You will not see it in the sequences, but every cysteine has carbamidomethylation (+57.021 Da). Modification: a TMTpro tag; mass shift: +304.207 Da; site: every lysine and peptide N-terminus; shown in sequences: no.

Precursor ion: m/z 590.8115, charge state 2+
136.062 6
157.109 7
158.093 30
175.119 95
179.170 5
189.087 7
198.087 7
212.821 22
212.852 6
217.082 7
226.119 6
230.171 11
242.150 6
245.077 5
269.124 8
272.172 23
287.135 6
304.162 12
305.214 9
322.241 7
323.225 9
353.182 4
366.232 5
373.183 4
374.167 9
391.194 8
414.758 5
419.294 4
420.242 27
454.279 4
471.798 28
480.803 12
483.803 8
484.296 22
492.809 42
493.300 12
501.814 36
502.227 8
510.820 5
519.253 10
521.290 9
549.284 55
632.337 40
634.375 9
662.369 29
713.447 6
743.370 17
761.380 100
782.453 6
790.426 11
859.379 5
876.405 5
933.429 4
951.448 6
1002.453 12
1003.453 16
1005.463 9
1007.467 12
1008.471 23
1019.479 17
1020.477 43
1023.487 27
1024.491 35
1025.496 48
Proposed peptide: DELQSER (very strong)
Modifications: only the fixed ones
Precursor mass error: +2.4 ppm
Matched intensity: 47%
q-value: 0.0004
Protein match: Structural maintenance of chromosomes protein 3 (Smc3, Q9CW03)
Location: 463-469
Measured neutral mass: 1179.608 Da
Peak annotations: 157.109: y1-H2O | 158.093: y1-NH3 | 175.119: y1 | 189.087: internal SE-CO | 217.082: internal SE | 242.150: internal LQ | 287.135: y2-NH3 | 304.162: y2 | 305.214: intact tag | 373.183: y3-H2O | 374.167: y3-NH3 | 391.194: y3 | 420.242: b1 | 502.227: y4-NH3 | 519.253: y4 | 521.290: a2 | 549.284: b2 | 632.337: y5 | 634.375: a3 | 662.369: b3 | 743.370: y6-H2O | 761.380: y6 | 790.426: b4

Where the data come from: Species sampled: Mus musculus. Sample conditions: run type: fraction series; material: leukemia cells from xenograft; health: CRLF2-rearranged Ph-like B-cell acute lymphoblastic leukemia; treatment: ruxolitinib in vivo; extract: TiO2 phosphopeptide enrichment; mixed channels: ruxolitinib 0, 3, 7, 28, 56 days in two xenograft models; fraction: 12. The digest was prepared with trypsin. Spectra were recorded on Q Exactive HF using HCD fragmentation.